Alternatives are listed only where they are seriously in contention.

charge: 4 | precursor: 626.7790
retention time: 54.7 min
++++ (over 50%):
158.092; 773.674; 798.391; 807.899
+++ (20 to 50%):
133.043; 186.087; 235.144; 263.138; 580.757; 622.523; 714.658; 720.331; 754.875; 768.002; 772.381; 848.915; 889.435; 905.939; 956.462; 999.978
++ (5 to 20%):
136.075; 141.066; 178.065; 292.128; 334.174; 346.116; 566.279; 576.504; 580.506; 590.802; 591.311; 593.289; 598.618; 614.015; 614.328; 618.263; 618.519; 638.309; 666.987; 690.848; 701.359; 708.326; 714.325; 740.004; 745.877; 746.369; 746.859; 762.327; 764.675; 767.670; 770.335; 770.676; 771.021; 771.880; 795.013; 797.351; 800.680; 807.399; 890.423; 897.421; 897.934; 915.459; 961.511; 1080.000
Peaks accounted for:
y4: 614.328
y5: 701.359
y7: 915.459
y9^2+: 590.802
y11^2+: 690.848
y12^2+: 754.875
y13^2+: 798.391
y14^2+: 848.915
y14^3+: 566.279
y15^2+: 905.939
y16^2+: 956.462
y17^2+: 999.978
y17^3+: 666.987
y18^2+: 1080.000
y18^3+: 720.331
y19^3+: 773.674
y19^4+: 580.506
y20^3+: 797.351
b2: 186.087
b3: 346.116
y12-H2O^2+: 745.877
y12-NH3^2+: 746.369
y15-NH3^2+: 897.421
a2: 158.092
p-NH3^4+: 622.523
imm(C(cam)): 133.043
imm(Y): 136.075
y19^4+ M+1: 580.757
Call: NAC[Carbamidomethyl]C[Carbamidomethyl]STNTSQEAHKDVSYLYR
Confidence: 0.99
PTMs: carbamidomethylation on C3 and carbamidomethylation on C4 | Elemental formula: C102H158N32O38S2 | Calculated mass: 2503.0856 Da | Precursor error: +0.5 ppm | Cleavages seen: 14 of 20 | Taxon: Homo sapiens

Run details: The sample analysed here came from Homo sapiens. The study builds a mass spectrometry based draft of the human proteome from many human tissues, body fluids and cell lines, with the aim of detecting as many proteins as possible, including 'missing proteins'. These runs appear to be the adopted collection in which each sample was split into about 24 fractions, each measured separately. The digesting enzyme was trypsin. Fragment ions were generated by HCD.